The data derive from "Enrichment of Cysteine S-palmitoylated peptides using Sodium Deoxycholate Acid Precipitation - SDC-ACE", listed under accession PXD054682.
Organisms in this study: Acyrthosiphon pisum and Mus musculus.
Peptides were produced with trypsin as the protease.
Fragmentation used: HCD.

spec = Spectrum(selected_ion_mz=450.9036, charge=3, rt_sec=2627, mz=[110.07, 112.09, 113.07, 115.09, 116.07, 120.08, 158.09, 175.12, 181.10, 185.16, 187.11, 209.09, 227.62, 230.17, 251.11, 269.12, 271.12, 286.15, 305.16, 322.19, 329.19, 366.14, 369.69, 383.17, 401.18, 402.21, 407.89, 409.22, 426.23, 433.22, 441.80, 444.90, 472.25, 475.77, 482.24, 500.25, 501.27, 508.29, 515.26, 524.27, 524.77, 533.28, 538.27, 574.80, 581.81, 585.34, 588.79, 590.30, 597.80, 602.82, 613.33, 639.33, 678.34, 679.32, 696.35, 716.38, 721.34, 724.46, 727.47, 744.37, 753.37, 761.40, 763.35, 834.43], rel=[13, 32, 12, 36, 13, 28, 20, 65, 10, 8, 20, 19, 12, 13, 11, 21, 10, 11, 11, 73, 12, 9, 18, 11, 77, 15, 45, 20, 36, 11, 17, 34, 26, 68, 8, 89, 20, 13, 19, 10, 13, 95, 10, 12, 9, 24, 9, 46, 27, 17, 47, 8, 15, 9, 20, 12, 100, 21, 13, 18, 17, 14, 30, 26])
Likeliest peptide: ERDVIMREFR (near certain)
Modifications: none | Chemical formula: C57H95N19O17S | Monoisotopic mass: 1349.6874 Da | Precursor mass error: +1.2 ppm | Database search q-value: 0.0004
Peak identities: y1 = 175.12 | y2 = 322.19 | y5(2+) = 369.69 | y6(2+) = 426.23 | y7(2+) = 475.77 | y8(2+) = 533.28 | y9(3+) = 407.89 | b2 = 286.15 | b3 = 401.18 | b4 = 500.25 | b5 = 613.33 | b6 = 744.37 | b8(2+) = 515.26 | b9(2+) = 588.79 | y1-NH3 = 158.09 | y2-NH3 = 305.16 | y3-H2O = 433.22 | y4-NH3 = 590.30 | y5-NH3 = 721.34 | y6-NH3 = 834.43 | y8-H2O(2+) = 524.27 | y8-NH3(2+) = 524.77 | y9-NH3(2+) = 602.82 | b2-NH3 = 269.12 | b3-H2O = 383.17 | b4-H2O = 482.24 | a4 = 472.25 | a5 = 585.34 | a6 = 716.38 | precursor-H2O(3+) = 444.90 | immonium R-NH3 = 112.09 | immonium F = 120.08